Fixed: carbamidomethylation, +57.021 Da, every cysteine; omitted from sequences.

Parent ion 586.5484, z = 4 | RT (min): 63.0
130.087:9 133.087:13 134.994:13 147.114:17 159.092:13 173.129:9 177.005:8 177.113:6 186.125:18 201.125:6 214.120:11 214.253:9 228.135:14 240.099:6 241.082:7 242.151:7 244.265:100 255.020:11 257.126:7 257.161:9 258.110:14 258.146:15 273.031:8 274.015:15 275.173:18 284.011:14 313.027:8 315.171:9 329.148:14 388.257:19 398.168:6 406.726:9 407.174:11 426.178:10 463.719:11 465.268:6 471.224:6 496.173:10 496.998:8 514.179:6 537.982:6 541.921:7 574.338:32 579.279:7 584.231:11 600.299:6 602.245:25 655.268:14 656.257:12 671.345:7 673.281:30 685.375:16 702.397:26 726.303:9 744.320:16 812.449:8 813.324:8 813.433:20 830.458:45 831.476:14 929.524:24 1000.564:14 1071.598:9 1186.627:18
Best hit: QEESGAAASLNVDAAVQQWLQK 99%
Modifications: none
Molecular formula: C100H159N29O36
Theoretical neutral mass: 2342.1503 Da
Error: +6.1 ppm
Cleavages seen: 14 of 21
From protein: Chitotriosidase-1 (CHIT1, Q13231)
Taxon: Homo sapiens
Fragment assignments: {"y1-NH3": 130.087, "y1": 147.114, "W immonium": 159.092, "internal-SL-CO": 173.129, "internal-NV-CO": 186.125, "internal-SL": 201.125, "internal-NV": 214.120, "internal-LN": 228.135, "b2-H2O": 240.099, "b2-NH3": 241.082, "internal-LQ": 242.151, "internal-QQ": 257.126, "y2-H2O": 257.161, "b2": 258.110, "y2-NH3": 258.146, "y2": 275.173, "internal-NVD": 329.148, "y3": 388.257, "y7²⁺": 465.268, "b5-NH3": 514.179, "y4": 574.338, "b6-H2O": 584.231, "b6": 602.245, "b7-H2O": 655.268, "b7-NH3": 656.257, "b7": 673.281, "y5-NH3": 685.375, "y5": 702.397, "b8-H2O": 726.303, "b8": 744.320, "y6-NH3": 813.433, "y6": 830.458, "y7": 929.524, "y8": 1000.564, "y9": 1071.598, "y10": 1186.627}

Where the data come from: Material from Homo sapiens was analysed. The protease used was trypsin. Which fragmentation method? HCD.